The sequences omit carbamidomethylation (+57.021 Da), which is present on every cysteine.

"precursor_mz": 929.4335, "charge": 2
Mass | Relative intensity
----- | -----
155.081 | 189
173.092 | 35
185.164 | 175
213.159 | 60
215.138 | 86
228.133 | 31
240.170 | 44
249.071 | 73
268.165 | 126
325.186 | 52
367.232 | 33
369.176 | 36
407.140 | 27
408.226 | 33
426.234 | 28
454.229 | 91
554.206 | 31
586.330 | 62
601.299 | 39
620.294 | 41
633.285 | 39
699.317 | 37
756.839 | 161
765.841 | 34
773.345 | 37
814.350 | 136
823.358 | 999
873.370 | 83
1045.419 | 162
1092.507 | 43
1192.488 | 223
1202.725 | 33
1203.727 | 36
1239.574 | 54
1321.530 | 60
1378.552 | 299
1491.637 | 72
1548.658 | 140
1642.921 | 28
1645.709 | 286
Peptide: VIPGLGEFGDRYFGTDD
ID confidence: 99%
Not ruled out: none close
Molecular formula: C84H120N20O28 | Calculated mass: 1856.8581 Da | Precursor error: -3.0 ppm | Explained intensity: 80% | Backbone bonds with an ion: 11 of 16 | Precursor neutral mass: 1856.852 Da
Marked peaks: internal PG = 155.08, a2 = 185.16, b2 = 213.16, internal GLG = 228.13, y2 = 249.07, internal IPG = 268.17, internal PGLG = 325.19, b4 = 367.23, y4 = 407.14, internal PGLGE = 454.23, y5 = 554.21, internal PGLGEF = 601.30, y15-18^2 = 814.35, y15^2 = 823.36, y7 = 873.37, y9 = 1045.42, y10 = 1192.49, y11 = 1321.53, y12 = 1378.55, y13 = 1491.64, y14 = 1548.66, y15 = 1645.71

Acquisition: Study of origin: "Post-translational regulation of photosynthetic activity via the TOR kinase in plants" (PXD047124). Taxonomy: Nicotiana benthamiana. Sample details: material: leaf; treatment: AZD-8055 (TOR inhibitor); dose: 10 µM. Proteins were digested with trypsin. Instrument used: Q Exactive. Fragmentation used: HCD.